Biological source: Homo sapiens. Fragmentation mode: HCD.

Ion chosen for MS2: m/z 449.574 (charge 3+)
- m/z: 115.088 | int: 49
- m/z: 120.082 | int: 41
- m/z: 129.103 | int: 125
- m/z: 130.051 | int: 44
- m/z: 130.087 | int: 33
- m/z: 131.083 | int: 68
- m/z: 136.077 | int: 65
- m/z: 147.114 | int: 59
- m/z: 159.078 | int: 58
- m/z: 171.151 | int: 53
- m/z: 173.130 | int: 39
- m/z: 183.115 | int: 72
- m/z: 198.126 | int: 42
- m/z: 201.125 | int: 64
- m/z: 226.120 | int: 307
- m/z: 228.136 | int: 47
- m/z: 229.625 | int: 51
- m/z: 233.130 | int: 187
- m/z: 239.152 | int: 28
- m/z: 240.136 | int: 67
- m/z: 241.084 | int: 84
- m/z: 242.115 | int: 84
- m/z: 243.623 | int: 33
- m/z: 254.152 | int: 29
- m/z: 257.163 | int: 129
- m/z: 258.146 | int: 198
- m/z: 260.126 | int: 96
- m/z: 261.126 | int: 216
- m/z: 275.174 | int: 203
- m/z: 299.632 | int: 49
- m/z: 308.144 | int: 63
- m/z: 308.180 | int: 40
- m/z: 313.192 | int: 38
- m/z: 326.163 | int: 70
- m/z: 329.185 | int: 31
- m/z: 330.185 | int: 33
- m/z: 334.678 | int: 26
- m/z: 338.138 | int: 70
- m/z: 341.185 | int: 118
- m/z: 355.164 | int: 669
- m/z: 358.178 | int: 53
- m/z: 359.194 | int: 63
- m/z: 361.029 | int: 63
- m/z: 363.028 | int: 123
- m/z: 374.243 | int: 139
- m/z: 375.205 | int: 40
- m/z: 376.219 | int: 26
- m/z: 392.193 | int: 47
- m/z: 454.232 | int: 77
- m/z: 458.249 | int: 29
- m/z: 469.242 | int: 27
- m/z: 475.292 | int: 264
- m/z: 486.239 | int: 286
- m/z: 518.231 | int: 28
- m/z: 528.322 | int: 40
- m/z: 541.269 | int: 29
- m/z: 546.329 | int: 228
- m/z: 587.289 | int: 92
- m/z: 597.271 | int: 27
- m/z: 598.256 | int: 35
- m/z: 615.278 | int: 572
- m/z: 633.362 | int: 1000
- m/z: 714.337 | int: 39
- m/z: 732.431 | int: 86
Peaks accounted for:
- y(1)-18, 129.10
- y(1)-17, 130.09
- internal SA-28, 131.08
- imm Y, 136.08
- y(1), 147.11
- internal SA, 159.08
- internal TV-28, 173.13
- internal TV-18, 183.12
- internal PQ-28, 198.13
- internal TV, 201.13
- internal PQ, 226.12
- internal VQ, 228.14
- a(2), 233.13
- internal SAT-18, 242.12
- y(2)-18, 257.16
- y(2)-17, 258.15
- internal SAT, 260.13
- b(2), 261.13
- y(2), 275.17
- y(6)-18(2+), 308.18
- internal TVQ, 329.19
- a(3), 330.19
- internal PQE, 355.16
- b(3), 358.18
- internal VSAT, 359.19
- y(3), 374.24
- internal PQEV, 454.23
- y(4), 475.29
- b(4), 486.24
- internal YPQE, 518.23
- y(5)-18, 528.32
- internal PQEVS, 541.27
- y(5), 546.33
- a(5), 587.29
- b(5)-18, 597.27
- b(5)-17, 598.26
- b(5), 615.28
- y(6), 633.36
- y(7), 732.43
Proposed sequence: PYPQEVSATVQK, probability 99%
Mods: none
Elemental formula: C60H95N15O20
Theoretical neutral mass: 1345.6878 Da
Protein match: Ferrochelatase, mitochondrial (FECH, P22830)
Taxon: Homo sapiens
Order not shown by the fragments: P1-Y2